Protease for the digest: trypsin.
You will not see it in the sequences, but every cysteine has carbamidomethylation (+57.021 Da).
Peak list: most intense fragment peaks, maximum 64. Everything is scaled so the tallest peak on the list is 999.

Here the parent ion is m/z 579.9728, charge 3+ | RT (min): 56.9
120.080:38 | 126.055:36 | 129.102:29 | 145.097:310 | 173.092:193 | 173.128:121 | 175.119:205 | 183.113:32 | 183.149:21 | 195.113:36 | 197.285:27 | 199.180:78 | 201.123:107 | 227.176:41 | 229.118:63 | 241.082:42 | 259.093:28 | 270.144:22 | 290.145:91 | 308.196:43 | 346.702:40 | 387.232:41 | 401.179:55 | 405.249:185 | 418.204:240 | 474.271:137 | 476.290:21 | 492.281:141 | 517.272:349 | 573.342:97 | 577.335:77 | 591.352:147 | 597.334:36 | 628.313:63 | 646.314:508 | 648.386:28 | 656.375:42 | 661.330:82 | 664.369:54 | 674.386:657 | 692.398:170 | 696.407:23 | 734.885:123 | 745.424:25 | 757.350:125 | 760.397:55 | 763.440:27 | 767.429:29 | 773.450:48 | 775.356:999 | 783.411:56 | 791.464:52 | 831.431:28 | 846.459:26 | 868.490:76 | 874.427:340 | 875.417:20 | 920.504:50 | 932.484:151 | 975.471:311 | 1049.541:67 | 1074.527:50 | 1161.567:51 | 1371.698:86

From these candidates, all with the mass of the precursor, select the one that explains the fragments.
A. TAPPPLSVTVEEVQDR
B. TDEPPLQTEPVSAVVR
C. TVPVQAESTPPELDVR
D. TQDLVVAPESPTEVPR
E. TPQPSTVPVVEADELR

Final answer: A, TAPPPLSVTVEEVQDR. How many b and y ions match? 17 for A, 1 for B, 3 for C, 1 for D and 2 for E.

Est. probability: 0.99
Marked peaks: 145.10 [a2], 173.09 [b2], 173.13 [int LS-CO], 175.12 [y1], 183.11 [int LS-H2O], 195.11 [int PP], 201.12 [int LS], 229.12 [int VE], 241.08 [int EE-H2O], 259.09 [int EE], 270.14 [b3], 290.15 [y2], 308.20 [int PPL], 401.18 [y3-NH3], 405.25 [int PPPL], 418.20 [y3], 492.28 [int PPPLS], 517.27 [y4], 577.34 [b6], 591.35 [int PPPLSV], 646.31 [y5], 664.37 [b7], 734.89 [y13(2+)], 745.42 [b8-H2O], 757.35 [y6-H2O], 763.44 [b8], 775.36 [y6], 783.41 [y14(2+)], 874.43 [y7], 975.47 [y8], 1161.57 [y10], 1371.70 [y12]